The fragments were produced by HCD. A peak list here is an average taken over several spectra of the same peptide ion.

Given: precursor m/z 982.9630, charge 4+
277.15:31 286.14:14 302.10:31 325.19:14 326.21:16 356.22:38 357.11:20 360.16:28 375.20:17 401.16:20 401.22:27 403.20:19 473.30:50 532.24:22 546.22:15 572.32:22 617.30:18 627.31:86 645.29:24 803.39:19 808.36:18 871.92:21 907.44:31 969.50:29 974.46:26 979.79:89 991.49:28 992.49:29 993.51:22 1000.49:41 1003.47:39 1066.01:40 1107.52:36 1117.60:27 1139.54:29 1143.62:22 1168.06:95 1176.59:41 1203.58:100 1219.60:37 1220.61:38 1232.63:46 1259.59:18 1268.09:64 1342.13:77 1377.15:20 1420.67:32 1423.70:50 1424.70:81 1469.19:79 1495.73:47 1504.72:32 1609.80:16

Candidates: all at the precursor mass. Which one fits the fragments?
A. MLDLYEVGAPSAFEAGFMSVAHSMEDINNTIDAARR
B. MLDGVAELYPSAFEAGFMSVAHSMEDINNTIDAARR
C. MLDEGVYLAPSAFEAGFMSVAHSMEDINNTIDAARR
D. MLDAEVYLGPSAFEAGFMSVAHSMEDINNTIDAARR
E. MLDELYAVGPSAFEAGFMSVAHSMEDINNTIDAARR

Answer: C
Count the b and y ions that match: 21 for A, 19 for B, 23 for C, 19 for D and 19 for E.

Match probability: 99%
Matched peaks:
y22^2: 1203.58
y21^2: 1168.06
y27^3: 979.79
y27^2: 1469.19
y23^2: 1268.09
y4: 473.30
y18^2: 1000.49
y19^2: 1066.01
y28^3: 1003.47
y26^2: 1420.67
y28^2: 1504.72
int YL: 277.15
int DEG: 302.10
y16^2: 907.44
b9: 992.49
y20^2: 1139.54
y18-18^2: 991.49
b3: 360.16
b9-18: 974.46
b6: 645.29
int PSAFE: 532.24
b9 13C: 993.51
y10: 1143.62
y10^2: 572.32
y15^2: 871.92
y25^2: 1377.15
int DEGV: 401.16
int PSAF: 403.20
y14^2: 803.39
y23-17^2: 1259.59
b7: 808.36
a6: 617.30
b5: 546.22
int EGV: 286.14